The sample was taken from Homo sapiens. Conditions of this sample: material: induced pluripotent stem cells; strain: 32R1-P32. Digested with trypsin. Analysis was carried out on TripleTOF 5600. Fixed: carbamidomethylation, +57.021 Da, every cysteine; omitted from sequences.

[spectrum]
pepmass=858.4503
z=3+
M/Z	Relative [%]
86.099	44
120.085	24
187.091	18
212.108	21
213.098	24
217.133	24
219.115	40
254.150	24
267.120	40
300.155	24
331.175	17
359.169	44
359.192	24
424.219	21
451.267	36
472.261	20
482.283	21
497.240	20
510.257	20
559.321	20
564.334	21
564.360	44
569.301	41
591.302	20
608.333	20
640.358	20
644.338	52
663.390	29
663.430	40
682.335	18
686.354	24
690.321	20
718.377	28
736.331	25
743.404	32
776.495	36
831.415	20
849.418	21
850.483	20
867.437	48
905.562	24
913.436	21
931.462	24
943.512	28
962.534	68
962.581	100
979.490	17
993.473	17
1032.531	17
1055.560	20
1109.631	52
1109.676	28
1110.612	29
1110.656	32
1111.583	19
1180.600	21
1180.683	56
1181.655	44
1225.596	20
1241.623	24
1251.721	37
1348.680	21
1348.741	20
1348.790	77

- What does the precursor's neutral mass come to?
  Taking the proton mass 1.00728 off the m/z and then multiplying by 3 gives 2572.329 Da.

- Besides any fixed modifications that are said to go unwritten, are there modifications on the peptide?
  No.

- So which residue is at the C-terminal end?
  Residue: arginine (R).

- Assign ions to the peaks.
  86.099 L/I immonium; 120.085 F immonium; 267.120 a2; 451.267 y3; 472.261 LPFN internal; 564.360 y4; 663.430 y5; 736.331 b7-H2O; 776.495 y6; 849.418 b8-H2O; 867.437 b8; 905.562 y7; 962.581 y8; 1109.631 y9; 1180.683 y10; 1225.596 b11; 1251.721 y11; 1348.741 y12

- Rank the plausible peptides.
  YMTGTTVLPFNPAAFGEIVLYLR, 99%

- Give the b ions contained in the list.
  b8 and b11.

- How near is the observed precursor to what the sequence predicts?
  Error in ppm: -4.2 (calculated m/z 858.4539).

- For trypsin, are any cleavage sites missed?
  Zero.